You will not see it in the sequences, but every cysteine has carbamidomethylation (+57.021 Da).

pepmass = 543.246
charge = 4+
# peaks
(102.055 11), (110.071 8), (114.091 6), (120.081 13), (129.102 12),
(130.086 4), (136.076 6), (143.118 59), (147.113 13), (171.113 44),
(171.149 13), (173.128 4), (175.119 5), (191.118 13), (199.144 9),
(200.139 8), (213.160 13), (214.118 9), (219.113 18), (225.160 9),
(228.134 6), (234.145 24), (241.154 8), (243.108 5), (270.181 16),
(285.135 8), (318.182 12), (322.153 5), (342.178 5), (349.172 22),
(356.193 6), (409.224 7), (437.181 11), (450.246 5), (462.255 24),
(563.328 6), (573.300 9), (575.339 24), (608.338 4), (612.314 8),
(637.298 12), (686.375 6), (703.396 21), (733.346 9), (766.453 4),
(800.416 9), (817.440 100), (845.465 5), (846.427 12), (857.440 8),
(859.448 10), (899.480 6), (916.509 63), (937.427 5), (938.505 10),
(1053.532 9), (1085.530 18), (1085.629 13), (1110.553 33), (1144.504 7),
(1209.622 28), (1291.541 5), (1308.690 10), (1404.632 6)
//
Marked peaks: 175.12 is y1, 322.15 is y2, 437.18 is y3, 637.30 is y5, 285.14 is b2, 612.31 is b5, 1144.50 is b9, 1291.54 is b10, 1404.63 is b11, 573.30 is y5-CH4SO, 102.06 is imm. E, 110.07 is imm. H, 120.08 is imm. F
Plausible peptides:
- HFVLDECDKM(ox)LESLDM(ox)R (0.90)
Mods: oxidation on M10 and oxidation on M16; Elemental formula: C90H144N24O32S3; Monoisotopic mass: 2168.9541 Da; Explained intensity: 12%; Cleavages seen: 9 of 16; Precursor neutral mass: 2168.955 Da; Residues the ladder does not order: H1-F2, V3-D5, E6-K9, S13-L14

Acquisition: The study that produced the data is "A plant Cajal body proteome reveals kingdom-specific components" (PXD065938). Species: Nicotiana benthamiana. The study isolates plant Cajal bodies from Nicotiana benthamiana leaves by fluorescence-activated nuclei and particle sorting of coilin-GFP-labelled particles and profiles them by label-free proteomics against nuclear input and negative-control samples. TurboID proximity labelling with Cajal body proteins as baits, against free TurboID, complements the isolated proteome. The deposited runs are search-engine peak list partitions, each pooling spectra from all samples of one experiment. Sample conditions: material: leaf nuclear fractions and isolated Cajal bodies; extract: fluorescence-activated sorted nuclei and particles, crosslink reversed; method: label-free, Orbitrap Exploris 480, top20 HCD; pooled peak list. Protease: trypsin. Note that fragments of known charge are reported as if singly charged.